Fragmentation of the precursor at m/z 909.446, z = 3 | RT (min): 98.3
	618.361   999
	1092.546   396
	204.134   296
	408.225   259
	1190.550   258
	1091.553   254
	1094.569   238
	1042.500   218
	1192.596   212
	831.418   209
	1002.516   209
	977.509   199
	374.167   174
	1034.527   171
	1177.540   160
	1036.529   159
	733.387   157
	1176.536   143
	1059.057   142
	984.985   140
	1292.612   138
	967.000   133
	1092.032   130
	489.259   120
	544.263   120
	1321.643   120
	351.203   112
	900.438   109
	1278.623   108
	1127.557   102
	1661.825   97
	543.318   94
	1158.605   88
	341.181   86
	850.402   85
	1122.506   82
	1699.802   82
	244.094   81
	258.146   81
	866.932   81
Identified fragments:
- 204.134: y2
- 258.146: b3
- 341.181: b4-H2O
- 351.203: y3
- 374.167: STNA internal
- 408.225: y4
- 489.259: y9^2
- 618.361: y6
- 733.387: y7
- 850.402: y17^2
- 977.509: y9
- 984.985: y20^2
- 1034.527: y10
- 1042.500: y21^2
- 1091.553: y11
- 1092.032: y22^2
- 1127.557: y23^2
- 1192.596: y12
- 1278.623: y26^2
- 1292.612: b14
- 1321.643: y13
- 1699.802: y17
Interpretation: AVSTNAVDGLVGADIETGGPFDPLGFGK, carrying a sodium ion in place of a proton (+21.982 Da) at an undetermined site [0.90]
Taxon: Ectocarpus siliculosus
Precursor neutral mass: 2725.316 Da

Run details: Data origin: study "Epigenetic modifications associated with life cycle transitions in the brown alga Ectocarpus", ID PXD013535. Organism: Ectocarpus siliculosus. The peptides come from proteins digested with trypsin. Fragmentation by HCD; spectra measured on Q Exactive HF-X.